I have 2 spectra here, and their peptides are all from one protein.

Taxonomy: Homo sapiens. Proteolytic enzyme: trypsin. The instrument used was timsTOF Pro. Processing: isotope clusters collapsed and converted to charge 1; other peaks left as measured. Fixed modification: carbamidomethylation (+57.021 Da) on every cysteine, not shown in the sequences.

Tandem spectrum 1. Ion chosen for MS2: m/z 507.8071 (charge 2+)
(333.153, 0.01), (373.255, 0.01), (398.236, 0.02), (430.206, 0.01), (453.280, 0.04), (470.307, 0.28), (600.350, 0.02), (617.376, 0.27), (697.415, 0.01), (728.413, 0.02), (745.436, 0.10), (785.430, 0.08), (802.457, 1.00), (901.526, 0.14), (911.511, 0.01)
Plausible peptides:
1. LVGQFPVVR, 99%
Peak annotations:
333.153  GQF internal
373.255  y3
398.236  b4
430.206  GQFP internal
453.280  y4-NH3
470.307  y4
600.350  y5-NH3
617.376  y5
728.413  y6-NH3
745.436  y6
785.430  y7-NH3
802.457  y7
901.526  y8

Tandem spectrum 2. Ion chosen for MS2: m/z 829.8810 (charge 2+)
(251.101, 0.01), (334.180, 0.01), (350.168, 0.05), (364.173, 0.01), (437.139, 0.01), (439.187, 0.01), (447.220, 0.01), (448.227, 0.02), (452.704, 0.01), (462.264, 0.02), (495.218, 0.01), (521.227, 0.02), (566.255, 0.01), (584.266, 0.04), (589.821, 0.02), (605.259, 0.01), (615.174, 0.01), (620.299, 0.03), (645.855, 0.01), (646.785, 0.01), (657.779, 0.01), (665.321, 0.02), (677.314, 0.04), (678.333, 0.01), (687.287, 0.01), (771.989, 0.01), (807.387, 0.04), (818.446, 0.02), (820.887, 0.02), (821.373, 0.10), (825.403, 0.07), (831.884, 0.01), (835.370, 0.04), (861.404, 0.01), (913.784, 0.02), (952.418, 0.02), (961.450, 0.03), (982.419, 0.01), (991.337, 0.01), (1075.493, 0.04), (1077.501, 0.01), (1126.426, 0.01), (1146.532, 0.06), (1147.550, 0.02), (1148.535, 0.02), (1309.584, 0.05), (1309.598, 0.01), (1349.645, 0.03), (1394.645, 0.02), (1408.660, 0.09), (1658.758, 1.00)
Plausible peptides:
1. SYVYANHFTEAGGSR, 99%
Peak annotations:
251.101  b2
350.168  b3
495.218  b4-H2O
566.255  b5-H2O
584.266  b5
646.785  y12-NH3++
677.314  y7
820.887  precursor-H2O++
821.373  precursor-NH3++
835.370  b7
961.450  y9
1075.493  y10
1146.532  y11
1309.598  y12
1408.660  y13
1658.758  precursor

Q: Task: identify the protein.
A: Collagen alpha-3(VI) chain (COL6A3, P12111).